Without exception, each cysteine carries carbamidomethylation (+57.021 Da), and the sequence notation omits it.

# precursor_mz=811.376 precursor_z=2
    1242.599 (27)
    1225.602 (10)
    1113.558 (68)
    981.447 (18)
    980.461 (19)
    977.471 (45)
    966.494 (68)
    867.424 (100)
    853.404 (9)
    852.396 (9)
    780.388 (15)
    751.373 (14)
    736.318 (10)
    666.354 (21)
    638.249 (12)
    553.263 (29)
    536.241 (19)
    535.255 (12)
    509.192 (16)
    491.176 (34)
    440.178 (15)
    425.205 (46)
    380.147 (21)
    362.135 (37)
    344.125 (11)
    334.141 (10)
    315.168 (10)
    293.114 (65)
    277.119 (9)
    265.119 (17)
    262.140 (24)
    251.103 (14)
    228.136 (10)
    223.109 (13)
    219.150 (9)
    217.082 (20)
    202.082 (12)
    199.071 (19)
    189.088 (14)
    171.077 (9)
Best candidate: ESYEFVSNLQYDK, 99%
Modifications: none
Molecular formula: C73H104N16O26
Theoretical neutral mass: 1620.7308 Da
Explained intensity: 80%
Bond coverage: 10 of 12
Neutral mass: 1620.737 Da
Order taken from the database: E1-S2, D12-K13
Peaks accounted for: 189.088 [a2]; 199.071 [b2-H2O]; 202.082 [int(SN)]; 217.082 [b2]; 223.109 [int(SY-CO)]; 228.136 [int(NL)]; 251.103 [int(SY)]; 262.140 [y2]; 265.119 [int(YE-CO)]; 277.119 [int(EF)]; 293.114 [int(YE)]; 315.168 [int(SNL)]; 362.135 [b3-H2O]; 380.147 [b3]; 425.205 [y3]; 491.176 [b4-H2O]; 509.192 [b4]; 535.255 [y4-H2O]; 536.241 [y4-NH3]; 553.263 [y4]; 638.249 [b5-H2O]; 666.354 [y5]; 780.388 [y6]; 867.424 [y7]; 966.494 [y8]; 1113.558 [y9]; 1242.599 [y10]

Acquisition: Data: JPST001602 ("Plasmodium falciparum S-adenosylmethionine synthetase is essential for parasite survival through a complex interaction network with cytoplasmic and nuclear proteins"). For digestion, trypsin was used. Fragmentation method: HCD.